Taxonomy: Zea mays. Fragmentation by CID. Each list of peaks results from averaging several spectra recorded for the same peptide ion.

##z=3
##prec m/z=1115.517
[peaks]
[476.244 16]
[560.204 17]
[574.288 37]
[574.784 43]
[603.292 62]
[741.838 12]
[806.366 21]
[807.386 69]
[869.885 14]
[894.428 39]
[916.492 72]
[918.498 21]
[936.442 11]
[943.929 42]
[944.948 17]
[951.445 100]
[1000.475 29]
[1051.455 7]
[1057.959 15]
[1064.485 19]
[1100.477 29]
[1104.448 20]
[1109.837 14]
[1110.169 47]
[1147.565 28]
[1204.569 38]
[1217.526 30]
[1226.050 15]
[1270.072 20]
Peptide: NQMGETTDGGLLEIFQQDYGPVGSPSFETAR
Confidence: 90%
Modified residues: none
Calculated monoisotopic mass: 3343.5303 Da
Bond coverage: 11 of 30
Order not fixed by the main ion series: N1-E5, T6-L11, E13-F15, D18-Y19, P21-V22, P25-F27, E28-R31
Peak assignments:
| m/z | ion |
|---|---|
| 476.244 | y4 |
| 807.386 | y7 |
| 894.428 | y8 |
| 951.445 | y9 |
| 1147.565 | y11 |
| 574.288 | y11(2+) |
| 1204.569 | y12 |
| 741.838 | y14(2+) |
| 869.885 | y16(2+) |
| 1064.485 | y19(2+) |
| 560.204 | b5 |
| 1104.448 | b11 |
| 1217.526 | b12 |
| 1226.050 | y23-17(2+) |
| 1109.837 | p-17(3+) |
| 574.784 | y11(2+) M+1 |
| 1110.169 | p-17(3+) M+1 |